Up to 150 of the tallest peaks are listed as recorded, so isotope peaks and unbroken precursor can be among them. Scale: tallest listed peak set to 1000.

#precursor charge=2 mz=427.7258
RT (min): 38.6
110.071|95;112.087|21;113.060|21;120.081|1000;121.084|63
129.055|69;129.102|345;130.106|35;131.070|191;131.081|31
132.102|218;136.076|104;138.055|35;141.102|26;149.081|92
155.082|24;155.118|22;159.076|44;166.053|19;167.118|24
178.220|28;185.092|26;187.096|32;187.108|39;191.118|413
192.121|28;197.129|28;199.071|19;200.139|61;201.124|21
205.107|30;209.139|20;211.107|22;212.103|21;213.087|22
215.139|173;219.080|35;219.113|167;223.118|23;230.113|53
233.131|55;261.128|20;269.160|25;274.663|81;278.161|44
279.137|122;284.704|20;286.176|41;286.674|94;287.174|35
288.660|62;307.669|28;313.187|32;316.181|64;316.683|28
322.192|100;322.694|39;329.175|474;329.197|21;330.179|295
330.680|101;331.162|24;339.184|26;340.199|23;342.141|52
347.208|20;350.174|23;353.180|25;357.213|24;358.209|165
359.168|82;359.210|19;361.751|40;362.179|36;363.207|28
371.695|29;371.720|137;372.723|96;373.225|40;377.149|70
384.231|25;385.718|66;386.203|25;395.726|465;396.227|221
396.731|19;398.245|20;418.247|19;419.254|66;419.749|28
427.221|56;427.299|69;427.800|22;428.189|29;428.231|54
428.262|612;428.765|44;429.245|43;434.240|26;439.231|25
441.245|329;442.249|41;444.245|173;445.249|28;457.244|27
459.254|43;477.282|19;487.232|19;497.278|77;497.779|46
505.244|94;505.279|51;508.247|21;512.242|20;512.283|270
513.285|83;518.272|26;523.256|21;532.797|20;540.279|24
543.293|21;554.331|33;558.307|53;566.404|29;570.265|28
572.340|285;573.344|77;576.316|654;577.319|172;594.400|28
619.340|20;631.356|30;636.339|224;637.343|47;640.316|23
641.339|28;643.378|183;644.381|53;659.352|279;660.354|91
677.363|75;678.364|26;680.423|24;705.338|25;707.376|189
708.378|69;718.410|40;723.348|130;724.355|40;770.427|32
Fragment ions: y1 +L 132.102; y2 +M(ox) 279.137; y3 +A 350.174; y5 +SA 508.247; y6 +K 636.339; y7 +A 707.376; b2 +FA 219.113; b3 +K 347.208; b4 +S 434.240; b5 +A 505.279; b6 +A 576.316; b6++ 288.660; b7 +M(ox) 723.348; b7++ 362.179; y2-CH4SO 215.139; y2-H2O 261.128; y3-CH4SO 286.176; y4-CH4SO 357.213; y5-CH4SO 444.245; y6-CH4SO 572.340; y7-CH4SO 643.378; b3-H2O 329.197; b6-H2O 558.307; b7-CH4SO 659.352; b7-H2O 705.338; a2 191.118; a5 477.282; parent-CH4SO++ 395.726; internal SAA-H2O 212.103; internal SAA 230.113; internal AKS-H2O 269.160; internal AKS 287.174; internal AKSA 358.209; internal SAAM(ox) 377.149; imm F 120.081; imm F M+1 121.084; a2 M+1 192.121; internal AKSA M+1 359.210; parent-CH4SO++ M+1 396.227; parent-CH4SO++ M+2 396.731; y5-CH4SO M+1 445.249; y6-CH4SO M+1 573.344; b6 M+1 577.319; y6 M+1 637.343; y7-CH4SO M+1 644.381; b7-CH4SO M+1 660.354; y7 M+1 708.378; b7 M+1 724.355
Putative peptide: FAKSAAM(ox)L
Chance of being right: 0.99
Not ruled out: none
Mods: oxidation on M7
Precursor mass error: +0.3 ppm
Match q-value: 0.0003
Neutral mass: 853.437 Da

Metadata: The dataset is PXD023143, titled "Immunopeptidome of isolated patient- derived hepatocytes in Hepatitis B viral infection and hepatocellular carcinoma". Sample source (organism): Homo sapiens. Recorded for this sample: extract: HLA-I bound peptides (immunoprecipitation). Peptides analyzed as is, no protease digest. The fragmentation method was HCD, and the measurements were made on Orbitrap Fusion Lumos.